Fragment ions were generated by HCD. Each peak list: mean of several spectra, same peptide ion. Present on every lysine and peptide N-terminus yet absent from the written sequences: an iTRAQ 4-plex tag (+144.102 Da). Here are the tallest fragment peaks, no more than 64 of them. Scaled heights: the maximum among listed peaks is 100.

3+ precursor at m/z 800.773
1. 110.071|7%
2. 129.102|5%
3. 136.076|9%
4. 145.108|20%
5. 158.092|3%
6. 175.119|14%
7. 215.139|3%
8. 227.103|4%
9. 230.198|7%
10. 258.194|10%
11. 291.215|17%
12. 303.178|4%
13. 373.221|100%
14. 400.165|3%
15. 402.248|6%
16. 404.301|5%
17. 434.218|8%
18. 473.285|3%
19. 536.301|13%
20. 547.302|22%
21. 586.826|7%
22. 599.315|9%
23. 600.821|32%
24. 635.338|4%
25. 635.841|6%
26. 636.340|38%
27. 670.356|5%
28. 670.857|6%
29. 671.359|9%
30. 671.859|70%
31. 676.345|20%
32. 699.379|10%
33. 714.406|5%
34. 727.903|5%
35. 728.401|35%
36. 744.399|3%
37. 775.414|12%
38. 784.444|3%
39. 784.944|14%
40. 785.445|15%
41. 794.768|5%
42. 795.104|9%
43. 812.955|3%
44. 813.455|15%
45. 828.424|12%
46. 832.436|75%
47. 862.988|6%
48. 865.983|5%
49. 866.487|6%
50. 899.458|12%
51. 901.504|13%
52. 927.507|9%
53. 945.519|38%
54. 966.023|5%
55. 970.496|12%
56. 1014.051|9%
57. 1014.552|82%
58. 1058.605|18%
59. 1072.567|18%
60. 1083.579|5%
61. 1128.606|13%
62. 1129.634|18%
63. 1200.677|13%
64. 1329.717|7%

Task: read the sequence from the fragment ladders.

Charge 3+ and m/z 800.773 put the neutral mass of the precursor at 2399.297 Da.

Reading from the C-terminal end, the y series starts at water plus a proton (19.018):
y1 175.119: +156.101 = R
y2 303.178: +128.059 = Q
y3 434.218: +131.040 = M
y4 547.302: +113.084 = L/I
y5 676.345: +129.043 = E
y6 775.414: +99.069 = V
y7 832.436: +57.022 = G
y8 945.519: +113.083 = L/I
y9 1058.605: +113.086 = L/I
y10 1129.634: +71.029 = A
y12 1329.717: +200.083 = a gap, perhaps A + E
Last y -> MH+ (whole peptide): 1070.59 = a gap of unknown composition

The b ions, taken from the N-terminus, build up from a proton (1.007):
b1 258.194: +257.187 = L/I with the terminal +144.10
b2 373.221: +115.027 = D
b4 599.315: +226.094 = a gap, perhaps E + P
b5 670.356: +71.041 = A

b 670.356 plus y 1329.717 differs from the neutral mass plus two protons by 401.24 = a gap, perhaps E + K(+144.10)

From these steps alone: LD[226.094 Da]A[401.24 Da][200.083 Da]ALLGVELMQR. Each L may be isoleucine.

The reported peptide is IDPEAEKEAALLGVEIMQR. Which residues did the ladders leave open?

226.094 Da is PE, whose residues add up to 226.095.
401.24 Da is EK(+144.10), whose residues add up to 401.240.
200.083 Da is EA, whose residues add up to 200.080.
The whole peptide comes to 2399.297 Da, against 2399.297 measured.

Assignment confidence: 99%
Assigned peaks:
intact tag 145.108
y_1-NH3 158.092
y_1 175.119
PE internal 227.103
a_1 230.198
b_1 258.194
y_2 303.178
b_2 373.221
EK internal 402.248
y_3 434.218
AEK internal 473.285
b_7++ 536.301
y_4 547.302
b_4 599.315
b_8++ 600.821
b_9++ 636.340
b_5 670.356
b_10++ 671.859
y_5 676.345
PEAEK internal 699.379
b_11++ 728.401
y_6 775.414
b_12++ 784.944
b_12++ 13C 785.445
precursor-H2O+++ 794.768
precursor-NH3+++ 795.104
b_13++ 813.455
PEAEKE internal 828.424
y_7 832.436
b_14++ 862.988
y_14++ 865.983
y_14++ 13C 866.487
y_15++ 901.504
b_15++ 927.507
y_8 945.519
y_16++ 966.023
y_17++ 1014.552
y_9 1058.605
y_10 1129.634
y_12 1329.717